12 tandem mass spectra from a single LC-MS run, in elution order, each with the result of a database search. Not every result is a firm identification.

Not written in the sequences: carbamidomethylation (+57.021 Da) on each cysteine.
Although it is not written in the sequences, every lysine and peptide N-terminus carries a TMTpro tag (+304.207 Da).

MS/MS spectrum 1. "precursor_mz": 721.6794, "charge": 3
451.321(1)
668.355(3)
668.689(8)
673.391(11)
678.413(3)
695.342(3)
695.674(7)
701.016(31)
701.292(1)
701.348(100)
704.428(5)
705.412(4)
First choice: S(ph)NCDNTTIGHNNK
Assignment confidence: doubtful
Other possibilities: SNCDNTT(ph)IGHNNK [doubtful]; SNCDNT(ph)TIGHNNK [doubtful]
These differ only in where the modification sits.
Neutral mass: 2162.016 Da
Ion assignments (top candidate): 451.321 [y1]

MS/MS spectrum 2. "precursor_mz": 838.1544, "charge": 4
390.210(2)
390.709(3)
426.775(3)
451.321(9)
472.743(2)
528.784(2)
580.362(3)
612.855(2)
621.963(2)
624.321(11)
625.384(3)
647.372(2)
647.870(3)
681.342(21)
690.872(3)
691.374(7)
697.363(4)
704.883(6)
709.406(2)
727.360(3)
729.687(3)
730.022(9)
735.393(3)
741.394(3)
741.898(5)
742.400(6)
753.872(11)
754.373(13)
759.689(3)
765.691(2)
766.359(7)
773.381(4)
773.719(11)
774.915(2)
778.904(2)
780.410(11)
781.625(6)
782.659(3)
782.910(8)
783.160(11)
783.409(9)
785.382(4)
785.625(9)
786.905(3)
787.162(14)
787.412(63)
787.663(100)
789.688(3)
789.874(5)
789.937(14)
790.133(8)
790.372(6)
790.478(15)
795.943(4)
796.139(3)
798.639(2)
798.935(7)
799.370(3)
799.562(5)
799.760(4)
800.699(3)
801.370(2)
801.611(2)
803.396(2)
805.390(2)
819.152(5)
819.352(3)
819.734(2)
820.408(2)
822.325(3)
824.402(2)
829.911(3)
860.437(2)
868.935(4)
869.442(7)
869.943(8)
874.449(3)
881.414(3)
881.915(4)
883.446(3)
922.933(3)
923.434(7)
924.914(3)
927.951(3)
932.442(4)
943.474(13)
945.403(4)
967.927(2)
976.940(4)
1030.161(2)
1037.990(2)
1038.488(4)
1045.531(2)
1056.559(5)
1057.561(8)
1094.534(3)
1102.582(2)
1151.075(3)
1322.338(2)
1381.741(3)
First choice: unknown
Neutral mass: 3348.588 Da

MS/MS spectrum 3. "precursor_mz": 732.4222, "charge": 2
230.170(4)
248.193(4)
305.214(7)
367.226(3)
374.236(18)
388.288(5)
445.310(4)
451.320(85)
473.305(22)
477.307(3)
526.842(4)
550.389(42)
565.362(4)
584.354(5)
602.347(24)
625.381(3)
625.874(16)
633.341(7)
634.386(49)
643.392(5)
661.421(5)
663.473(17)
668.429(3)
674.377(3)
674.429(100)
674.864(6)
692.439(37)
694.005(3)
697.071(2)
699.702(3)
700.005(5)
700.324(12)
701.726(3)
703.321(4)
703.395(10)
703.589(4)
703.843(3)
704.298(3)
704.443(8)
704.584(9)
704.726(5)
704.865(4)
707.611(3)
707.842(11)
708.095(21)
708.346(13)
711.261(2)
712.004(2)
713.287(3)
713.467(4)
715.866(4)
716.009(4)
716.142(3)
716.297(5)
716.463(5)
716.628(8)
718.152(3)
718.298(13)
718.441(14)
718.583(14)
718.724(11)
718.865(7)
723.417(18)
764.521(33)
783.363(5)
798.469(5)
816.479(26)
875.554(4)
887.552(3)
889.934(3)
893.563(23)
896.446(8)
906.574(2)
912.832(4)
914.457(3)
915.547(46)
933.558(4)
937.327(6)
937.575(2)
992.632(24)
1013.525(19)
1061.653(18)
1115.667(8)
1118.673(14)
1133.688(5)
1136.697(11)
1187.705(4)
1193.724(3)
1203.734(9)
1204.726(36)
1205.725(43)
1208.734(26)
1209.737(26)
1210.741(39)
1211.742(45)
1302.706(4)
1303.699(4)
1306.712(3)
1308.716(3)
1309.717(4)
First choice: S(ph)VETLVK
Assignment confidence: confident
Modified residues: phosphorylation on S1 | Neutral mass: 1462.830 Da
Ion assignments: 305.214 [tag ion], 451.320 [y1], 473.305 [b2-H3PO4], 550.389 [y2], 602.347 [b3-H3PO4], 663.473 [y3], 700.324 [b3], 703.395 [b4-H3PO4], 723.417 [precursor-H2O²⁺], 764.521 [y4], 783.363 [b4-H2O], 816.479 [b5-H3PO4], 875.554 [y5-H2O], 893.563 [y5], 896.446 [b5-H2O], 914.457 [b5], 915.547 [b6-H3PO4], 992.632 [y6], 1013.525 [b6]

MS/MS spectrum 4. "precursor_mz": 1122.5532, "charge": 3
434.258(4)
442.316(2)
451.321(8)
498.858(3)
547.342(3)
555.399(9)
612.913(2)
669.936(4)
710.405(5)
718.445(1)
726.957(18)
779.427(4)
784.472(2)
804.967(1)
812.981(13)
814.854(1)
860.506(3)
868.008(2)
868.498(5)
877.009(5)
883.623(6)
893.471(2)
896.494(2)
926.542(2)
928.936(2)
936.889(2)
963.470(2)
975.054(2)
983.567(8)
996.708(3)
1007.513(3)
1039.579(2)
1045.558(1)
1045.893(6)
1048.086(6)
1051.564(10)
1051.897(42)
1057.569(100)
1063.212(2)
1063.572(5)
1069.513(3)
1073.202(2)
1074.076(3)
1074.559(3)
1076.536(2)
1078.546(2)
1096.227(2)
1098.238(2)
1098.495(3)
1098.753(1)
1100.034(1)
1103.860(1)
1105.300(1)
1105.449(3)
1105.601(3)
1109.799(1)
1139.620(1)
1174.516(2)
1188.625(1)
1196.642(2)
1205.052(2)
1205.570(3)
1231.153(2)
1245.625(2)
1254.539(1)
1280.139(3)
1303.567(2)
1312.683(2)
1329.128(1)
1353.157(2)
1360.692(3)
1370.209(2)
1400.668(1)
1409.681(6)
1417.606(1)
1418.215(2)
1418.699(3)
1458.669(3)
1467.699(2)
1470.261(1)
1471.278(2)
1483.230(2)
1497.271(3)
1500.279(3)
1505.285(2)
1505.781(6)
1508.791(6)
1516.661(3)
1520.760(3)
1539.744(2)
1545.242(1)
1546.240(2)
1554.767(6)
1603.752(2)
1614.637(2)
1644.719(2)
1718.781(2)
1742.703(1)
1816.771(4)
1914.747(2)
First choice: no reliable match
Neutral mass: 3364.638 Da

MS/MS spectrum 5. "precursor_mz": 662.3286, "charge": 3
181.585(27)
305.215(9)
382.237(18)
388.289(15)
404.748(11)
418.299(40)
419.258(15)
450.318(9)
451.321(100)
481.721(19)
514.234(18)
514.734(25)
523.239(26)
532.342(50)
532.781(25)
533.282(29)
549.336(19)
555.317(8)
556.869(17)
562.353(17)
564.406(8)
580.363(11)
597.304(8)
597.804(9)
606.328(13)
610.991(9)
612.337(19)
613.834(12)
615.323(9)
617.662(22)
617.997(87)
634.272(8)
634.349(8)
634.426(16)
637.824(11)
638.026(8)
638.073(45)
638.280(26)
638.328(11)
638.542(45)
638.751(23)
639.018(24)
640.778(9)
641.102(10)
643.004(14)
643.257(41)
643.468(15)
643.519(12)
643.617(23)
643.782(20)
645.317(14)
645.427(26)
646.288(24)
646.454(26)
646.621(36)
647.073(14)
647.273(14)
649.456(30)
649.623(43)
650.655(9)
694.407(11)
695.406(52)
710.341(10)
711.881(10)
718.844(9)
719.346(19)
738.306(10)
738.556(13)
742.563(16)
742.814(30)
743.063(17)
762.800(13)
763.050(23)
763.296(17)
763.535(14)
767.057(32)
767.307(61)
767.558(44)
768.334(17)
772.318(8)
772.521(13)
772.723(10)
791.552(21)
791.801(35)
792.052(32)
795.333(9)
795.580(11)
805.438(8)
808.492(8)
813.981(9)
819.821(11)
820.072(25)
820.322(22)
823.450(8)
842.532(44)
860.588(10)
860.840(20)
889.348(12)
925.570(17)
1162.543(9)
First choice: unknown
Neutral mass: 1983.964 Da

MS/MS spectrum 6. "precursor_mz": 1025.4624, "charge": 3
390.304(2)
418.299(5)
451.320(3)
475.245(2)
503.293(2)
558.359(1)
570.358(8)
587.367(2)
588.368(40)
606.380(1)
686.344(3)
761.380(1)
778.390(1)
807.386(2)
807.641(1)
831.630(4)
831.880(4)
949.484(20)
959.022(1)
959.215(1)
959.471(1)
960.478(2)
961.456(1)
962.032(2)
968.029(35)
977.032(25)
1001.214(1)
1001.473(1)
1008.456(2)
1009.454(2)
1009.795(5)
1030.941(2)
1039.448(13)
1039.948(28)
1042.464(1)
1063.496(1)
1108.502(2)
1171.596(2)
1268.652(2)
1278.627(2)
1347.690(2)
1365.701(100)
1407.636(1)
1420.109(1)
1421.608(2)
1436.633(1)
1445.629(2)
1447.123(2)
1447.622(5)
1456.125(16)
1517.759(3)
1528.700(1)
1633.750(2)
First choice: unidentified
Neutral mass: 3073.365 Da

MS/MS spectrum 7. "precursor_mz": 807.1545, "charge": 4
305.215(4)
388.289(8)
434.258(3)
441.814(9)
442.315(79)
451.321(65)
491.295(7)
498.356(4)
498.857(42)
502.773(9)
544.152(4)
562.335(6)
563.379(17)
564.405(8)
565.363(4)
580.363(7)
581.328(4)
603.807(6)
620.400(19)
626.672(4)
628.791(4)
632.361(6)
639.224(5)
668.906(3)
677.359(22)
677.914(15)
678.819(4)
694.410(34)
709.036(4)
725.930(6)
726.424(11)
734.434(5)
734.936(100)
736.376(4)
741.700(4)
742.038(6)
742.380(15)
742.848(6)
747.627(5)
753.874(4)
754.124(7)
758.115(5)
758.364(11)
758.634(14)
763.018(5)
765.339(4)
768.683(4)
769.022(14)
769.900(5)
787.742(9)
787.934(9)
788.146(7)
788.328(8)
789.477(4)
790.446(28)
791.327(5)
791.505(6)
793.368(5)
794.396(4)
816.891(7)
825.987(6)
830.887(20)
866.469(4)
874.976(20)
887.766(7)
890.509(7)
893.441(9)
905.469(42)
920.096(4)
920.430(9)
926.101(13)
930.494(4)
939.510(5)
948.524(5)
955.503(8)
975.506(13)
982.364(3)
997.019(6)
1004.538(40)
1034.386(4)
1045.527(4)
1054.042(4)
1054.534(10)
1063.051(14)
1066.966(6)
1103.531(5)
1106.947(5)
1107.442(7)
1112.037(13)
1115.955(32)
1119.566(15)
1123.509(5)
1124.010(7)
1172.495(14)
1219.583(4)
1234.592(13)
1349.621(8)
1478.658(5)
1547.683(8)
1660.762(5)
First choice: none found
Neutral mass: 3224.589 Da

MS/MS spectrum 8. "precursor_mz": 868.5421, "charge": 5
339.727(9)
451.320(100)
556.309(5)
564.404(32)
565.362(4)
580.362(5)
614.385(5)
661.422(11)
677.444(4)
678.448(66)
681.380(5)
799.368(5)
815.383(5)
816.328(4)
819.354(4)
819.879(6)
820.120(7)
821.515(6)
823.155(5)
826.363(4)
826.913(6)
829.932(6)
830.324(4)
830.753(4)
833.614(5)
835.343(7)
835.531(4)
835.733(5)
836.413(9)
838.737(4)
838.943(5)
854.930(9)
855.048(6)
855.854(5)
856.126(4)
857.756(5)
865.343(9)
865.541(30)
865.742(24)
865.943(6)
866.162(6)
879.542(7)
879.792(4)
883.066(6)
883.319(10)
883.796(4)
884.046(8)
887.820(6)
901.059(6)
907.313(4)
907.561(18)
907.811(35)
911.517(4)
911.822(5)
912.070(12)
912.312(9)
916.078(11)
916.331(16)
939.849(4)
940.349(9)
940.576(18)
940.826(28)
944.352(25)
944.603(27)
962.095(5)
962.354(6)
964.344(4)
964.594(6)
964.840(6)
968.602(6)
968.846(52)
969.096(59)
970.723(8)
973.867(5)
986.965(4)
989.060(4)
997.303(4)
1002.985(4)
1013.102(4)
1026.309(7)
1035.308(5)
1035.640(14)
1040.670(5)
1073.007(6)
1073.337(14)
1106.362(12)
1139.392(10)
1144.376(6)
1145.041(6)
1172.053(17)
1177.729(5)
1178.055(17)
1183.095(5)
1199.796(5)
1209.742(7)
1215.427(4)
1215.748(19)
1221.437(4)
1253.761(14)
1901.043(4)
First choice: unknown
Neutral mass: 4337.674 Da

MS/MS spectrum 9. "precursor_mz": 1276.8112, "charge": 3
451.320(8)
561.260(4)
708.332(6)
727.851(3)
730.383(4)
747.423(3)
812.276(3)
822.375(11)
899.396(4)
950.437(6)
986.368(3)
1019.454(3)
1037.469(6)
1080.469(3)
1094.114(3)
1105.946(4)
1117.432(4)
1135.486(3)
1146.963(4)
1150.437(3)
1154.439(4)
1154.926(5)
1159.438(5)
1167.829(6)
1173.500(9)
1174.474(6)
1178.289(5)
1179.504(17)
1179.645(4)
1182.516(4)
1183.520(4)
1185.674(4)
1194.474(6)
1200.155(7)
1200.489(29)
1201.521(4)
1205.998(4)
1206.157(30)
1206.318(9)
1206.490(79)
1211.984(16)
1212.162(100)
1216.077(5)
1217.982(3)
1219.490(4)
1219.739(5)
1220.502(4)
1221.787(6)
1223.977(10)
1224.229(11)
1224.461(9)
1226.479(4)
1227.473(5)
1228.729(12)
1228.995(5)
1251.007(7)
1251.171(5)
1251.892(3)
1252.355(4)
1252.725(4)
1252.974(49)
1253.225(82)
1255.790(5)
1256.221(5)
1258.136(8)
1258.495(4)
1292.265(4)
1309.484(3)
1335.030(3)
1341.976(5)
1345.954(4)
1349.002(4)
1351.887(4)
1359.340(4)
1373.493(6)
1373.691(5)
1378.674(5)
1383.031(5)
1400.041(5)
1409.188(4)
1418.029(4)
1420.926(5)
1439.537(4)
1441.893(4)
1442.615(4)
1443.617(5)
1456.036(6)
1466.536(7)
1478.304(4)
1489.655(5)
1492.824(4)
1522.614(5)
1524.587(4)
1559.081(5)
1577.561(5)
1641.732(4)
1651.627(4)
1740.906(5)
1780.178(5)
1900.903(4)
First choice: unidentified
Neutral mass: 3827.412 Da

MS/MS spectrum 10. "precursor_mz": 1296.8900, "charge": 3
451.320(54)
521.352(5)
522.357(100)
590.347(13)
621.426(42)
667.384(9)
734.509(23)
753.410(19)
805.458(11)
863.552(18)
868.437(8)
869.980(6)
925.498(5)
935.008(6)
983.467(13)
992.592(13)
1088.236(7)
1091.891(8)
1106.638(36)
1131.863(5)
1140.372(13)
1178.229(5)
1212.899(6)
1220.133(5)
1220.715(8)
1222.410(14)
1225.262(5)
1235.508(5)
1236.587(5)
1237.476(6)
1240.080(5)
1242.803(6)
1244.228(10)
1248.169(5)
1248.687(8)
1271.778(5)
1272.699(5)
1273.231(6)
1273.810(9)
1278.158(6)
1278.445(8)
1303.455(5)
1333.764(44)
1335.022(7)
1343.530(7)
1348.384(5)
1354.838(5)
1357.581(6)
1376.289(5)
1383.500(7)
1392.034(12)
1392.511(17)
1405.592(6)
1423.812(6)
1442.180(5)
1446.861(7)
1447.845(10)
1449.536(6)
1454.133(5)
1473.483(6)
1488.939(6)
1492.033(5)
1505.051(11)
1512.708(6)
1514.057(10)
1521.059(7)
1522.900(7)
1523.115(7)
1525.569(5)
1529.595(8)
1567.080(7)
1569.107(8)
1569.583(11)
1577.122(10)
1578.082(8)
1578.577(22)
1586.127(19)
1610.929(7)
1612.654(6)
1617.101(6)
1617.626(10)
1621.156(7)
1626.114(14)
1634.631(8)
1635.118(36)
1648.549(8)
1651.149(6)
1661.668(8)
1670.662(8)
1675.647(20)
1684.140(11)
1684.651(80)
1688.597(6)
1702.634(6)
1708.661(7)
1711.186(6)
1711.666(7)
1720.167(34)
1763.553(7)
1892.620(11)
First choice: no confident match
Neutral mass: 3887.648 Da

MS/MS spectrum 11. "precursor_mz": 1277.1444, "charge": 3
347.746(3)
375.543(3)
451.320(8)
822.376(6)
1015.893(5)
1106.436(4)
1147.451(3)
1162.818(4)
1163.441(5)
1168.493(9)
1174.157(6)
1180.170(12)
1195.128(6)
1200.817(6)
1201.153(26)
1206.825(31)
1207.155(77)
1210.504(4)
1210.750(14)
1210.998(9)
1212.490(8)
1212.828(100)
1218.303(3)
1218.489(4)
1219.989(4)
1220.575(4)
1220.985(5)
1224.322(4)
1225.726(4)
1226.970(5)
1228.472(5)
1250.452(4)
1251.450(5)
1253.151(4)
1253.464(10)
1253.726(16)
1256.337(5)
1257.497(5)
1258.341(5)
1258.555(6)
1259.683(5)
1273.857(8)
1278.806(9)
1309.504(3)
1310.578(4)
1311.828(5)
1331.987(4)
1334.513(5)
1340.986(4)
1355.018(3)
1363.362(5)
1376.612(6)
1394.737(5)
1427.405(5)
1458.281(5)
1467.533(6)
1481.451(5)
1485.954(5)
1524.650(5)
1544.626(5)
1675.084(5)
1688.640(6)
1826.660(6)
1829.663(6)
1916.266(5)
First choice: unassigned
Neutral mass: 3828.411 Da

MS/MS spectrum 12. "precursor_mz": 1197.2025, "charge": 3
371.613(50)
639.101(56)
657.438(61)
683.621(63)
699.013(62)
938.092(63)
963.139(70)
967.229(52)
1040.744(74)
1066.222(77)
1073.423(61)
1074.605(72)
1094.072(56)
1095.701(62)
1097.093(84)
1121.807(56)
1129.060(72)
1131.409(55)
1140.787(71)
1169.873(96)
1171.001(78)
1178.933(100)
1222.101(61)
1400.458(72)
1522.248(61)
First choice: unknown
Neutral mass: 3588.586 Da

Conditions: Taxonomy: Plasmodium falciparum 3D7. The study examines how stimulation loop phosphorylation (T695) and cGMP binding regulate the Plasmodium falciparum cGMP-dependent protein kinase PKG during egress. Schizonts from a PKG-GFP control line and rapamycin-treated T695A and T695E mutant lines were synchronised with compound 2, released for 15 minutes, and profiled by TMTpro 18-plex phosphoproteomics. All conditions are mixed in each run. Recorded for this sample: strain: 3D7; material: schizonts; treatment: compound 2 for 2 h then washout for 15 min; extract: phosphopeptides (SMOAC TiO2 and Fe-NTA), high pH reversed-phase fraction; tmt mix: PKG-GFP control, pkg T695A and pkg T695E lines (rapamycin treated), 3 biological x 2 technical replicates; fraction: 4. Enzyme: trypsin. Instrument: Orbitrap Eclipse (fragmentation by CID).